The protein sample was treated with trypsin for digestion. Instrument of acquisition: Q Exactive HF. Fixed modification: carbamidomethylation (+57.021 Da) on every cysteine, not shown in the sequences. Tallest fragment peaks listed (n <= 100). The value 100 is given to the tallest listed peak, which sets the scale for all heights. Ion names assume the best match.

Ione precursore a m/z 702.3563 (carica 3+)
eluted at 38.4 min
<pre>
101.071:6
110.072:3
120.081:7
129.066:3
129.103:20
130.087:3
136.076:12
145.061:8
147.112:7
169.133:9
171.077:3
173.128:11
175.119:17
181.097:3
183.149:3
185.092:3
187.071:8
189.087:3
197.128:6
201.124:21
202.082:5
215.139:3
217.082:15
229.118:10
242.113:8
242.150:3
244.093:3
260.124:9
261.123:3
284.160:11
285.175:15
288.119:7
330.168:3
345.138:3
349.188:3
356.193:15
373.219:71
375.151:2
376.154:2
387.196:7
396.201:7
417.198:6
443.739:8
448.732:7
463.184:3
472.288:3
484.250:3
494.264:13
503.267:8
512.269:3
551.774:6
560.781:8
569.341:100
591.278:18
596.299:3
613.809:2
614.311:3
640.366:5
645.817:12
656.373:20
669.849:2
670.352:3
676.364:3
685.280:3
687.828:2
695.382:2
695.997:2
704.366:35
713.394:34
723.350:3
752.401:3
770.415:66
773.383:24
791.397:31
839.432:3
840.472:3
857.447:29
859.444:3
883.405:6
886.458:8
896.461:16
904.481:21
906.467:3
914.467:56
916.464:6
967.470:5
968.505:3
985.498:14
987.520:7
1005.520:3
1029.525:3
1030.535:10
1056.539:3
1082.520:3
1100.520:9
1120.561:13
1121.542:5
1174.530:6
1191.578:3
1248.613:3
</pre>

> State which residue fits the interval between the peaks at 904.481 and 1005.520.
The separation is 101.039, consistent with threonine (T) at residue mass 101.048.

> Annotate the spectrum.
m/z 175.119: y1
m/z 373.219: y3
m/z 472.288: y4
m/z 569.341: y5
m/z 285.175: y5(2+)
m/z 656.373: y6
m/z 713.394: y7
m/z 770.415: y8
m/z 857.447: y9
m/z 914.467: y10
m/z 985.498: y11
m/z 591.278: b5
m/z 704.366: b6
m/z 791.397: b7
m/z 396.201: b7(2+)
m/z 904.481: b8
m/z 1005.520: b9
m/z 503.267: b9(2+)
m/z 1120.561: b10
m/z 560.781: b10(2+)
m/z 596.299: b11(2+)
m/z 1248.613: b12
m/z 356.193: y3-NH3
m/z 695.382: y7-H2O
m/z 752.401: y8-H2O
m/z 839.432: y9-H2O
m/z 896.461: y10-H2O
m/z 448.732: y10-H2O(2+)
m/z 484.250: y11-H2O(2+)
m/z 1082.520: y12-H2O
m/z 640.366: b6-CH4SO
m/z 773.383: b7-H2O
m/z 387.196: b7-H2O(2+)
m/z 443.739: b8-H2O(2+)
m/z 987.520: b9-H2O
m/z 494.264: b9-H2O(2+)
m/z 551.774: b10-H2O(2+)
m/z 687.828: b14-H2O(2+)
m/z 101.071: AG-CO internal
m/z 129.066: AG internal
m/z 145.061: GS internal
m/z 169.133: PV-CO internal
m/z 173.128: LS-CO internal
m/z 185.092: SP internal
m/z 187.071: DA internal
m/z 189.087: TD-CO internal
m/z 197.128: PV internal
m/z 201.124: LS internal
m/z 202.082: GSG internal
m/z 215.139: IT internal
m/z 217.082: TD internal
m/z 229.118: EV internal
m/z 242.113: GSP internal
m/z 244.093: DAG internal
m/z 284.160: SPV internal
m/z 288.119: TDA internal
m/z 330.168: ITD internal
m/z 345.138: TDAG internal
m/z 376.154: M[+15.9949]EV internal
m/z 417.198: SITD internal
m/z 463.184: SM[+15.9949]EV internal

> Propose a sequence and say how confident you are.
KSM[+15.9949]EVLSITDAGSGGSPVPTR [very strong, 99%]

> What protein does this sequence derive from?
Serine/threonine-protein kinase BRSK1 (Brsk1, Q5RJI5), residues 398 to 418.

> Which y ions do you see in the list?
y1, y3, y4, y5, y6, y7, y8, y9, y10 and y11.